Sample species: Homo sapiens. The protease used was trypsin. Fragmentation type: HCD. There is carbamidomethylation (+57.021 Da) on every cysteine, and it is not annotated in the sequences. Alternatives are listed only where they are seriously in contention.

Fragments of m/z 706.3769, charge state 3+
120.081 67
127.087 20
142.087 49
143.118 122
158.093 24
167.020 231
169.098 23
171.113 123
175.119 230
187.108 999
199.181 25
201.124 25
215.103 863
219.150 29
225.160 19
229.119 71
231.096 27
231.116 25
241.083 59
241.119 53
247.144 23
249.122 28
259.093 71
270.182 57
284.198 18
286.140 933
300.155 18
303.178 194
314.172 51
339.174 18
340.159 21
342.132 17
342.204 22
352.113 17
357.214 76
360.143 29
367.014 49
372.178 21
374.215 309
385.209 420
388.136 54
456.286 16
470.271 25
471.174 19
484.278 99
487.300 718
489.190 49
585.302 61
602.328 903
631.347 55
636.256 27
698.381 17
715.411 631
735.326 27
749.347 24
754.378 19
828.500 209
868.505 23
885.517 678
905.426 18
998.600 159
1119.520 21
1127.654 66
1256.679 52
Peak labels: 187.108 [a2+], 286.140 [b3+], 602.328 [y5+], 215.103 [b2+], 487.300 [y4+], 885.517 [y8+], 715.411 [y6+], 385.209 [b4+], 374.215 [y3+], 175.119 [y1+], 828.500 [y7+], 303.178 [y2+], 998.600 [y9+], 171.113 [int. VA], 143.118 [int. VA-CO], 484.278 [b5+], 357.214 [a4+], 259.093 [int. EE], 229.119 [int. LD], 120.081 [imm F], 1127.654 [y10+], 585.302 [y5-NH3+], 241.083 [int. EE-H2O], 270.182 [int. VAV], 631.347 [b6+], 388.136 [int. EEE], 1256.679 [y11+], 219.150 [int. VF-CO], 360.143 [int. TEE], 249.122 [int. FT], 231.096 [int. TE], 201.124 [int. LD-CO], 470.271 [y4-NH3+], 158.093 [y1-NH3+], 247.144 [int. VF], 342.204 [int. LLD], 372.178 [int. EEL], 1119.520 [b10+], 284.198 [int. LGL], 300.155 [int. ELG], 342.132 [int. TEE-H2O], 698.381 [y6-NH3+]
Possible identities:
#1 DVAVVFTEEELGLLDLAQR - 0.99
Modified residues: none
Elemental formula: C94H153N23O32
Calculated monoisotopic mass: 2116.1052 Da
Precursor mass error: +1.7 ppm
Matched intensity: 91%
Cleavages seen: 16 of 18
Order not fixed by the main ion series: D1-V2, T7-E8